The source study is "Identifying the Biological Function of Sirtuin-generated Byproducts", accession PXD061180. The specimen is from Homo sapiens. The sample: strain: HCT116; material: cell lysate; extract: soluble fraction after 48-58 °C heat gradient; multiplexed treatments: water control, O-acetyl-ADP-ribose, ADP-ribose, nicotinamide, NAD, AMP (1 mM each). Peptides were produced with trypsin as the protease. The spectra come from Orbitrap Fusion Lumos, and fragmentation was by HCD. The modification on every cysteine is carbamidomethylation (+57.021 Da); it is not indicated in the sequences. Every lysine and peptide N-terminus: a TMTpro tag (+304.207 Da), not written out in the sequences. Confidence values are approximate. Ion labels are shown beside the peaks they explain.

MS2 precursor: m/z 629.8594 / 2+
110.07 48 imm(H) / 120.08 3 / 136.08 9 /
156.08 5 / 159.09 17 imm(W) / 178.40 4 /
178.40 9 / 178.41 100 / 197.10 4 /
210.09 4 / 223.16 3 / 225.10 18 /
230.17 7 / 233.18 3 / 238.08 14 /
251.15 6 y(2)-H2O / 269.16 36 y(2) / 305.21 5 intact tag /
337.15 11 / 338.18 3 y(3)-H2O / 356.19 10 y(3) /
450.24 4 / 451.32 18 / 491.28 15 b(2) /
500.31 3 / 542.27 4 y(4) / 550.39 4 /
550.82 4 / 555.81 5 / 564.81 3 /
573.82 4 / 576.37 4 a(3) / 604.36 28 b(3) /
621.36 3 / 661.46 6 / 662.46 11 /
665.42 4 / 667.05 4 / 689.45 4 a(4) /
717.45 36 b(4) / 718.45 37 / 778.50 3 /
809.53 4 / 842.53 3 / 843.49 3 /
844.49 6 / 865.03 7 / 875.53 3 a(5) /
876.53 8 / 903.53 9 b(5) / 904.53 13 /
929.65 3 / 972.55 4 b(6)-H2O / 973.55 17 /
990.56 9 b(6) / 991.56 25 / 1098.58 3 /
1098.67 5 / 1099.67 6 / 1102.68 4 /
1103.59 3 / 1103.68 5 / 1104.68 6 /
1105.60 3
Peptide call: GEILWSHL, probability 98%
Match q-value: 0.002 | Species: Homo sapiens | Observed mass: 1257.704 Da | Termini: one end was not made by the enzyme | Residues the ladder does not order: G1-E2, H7-L8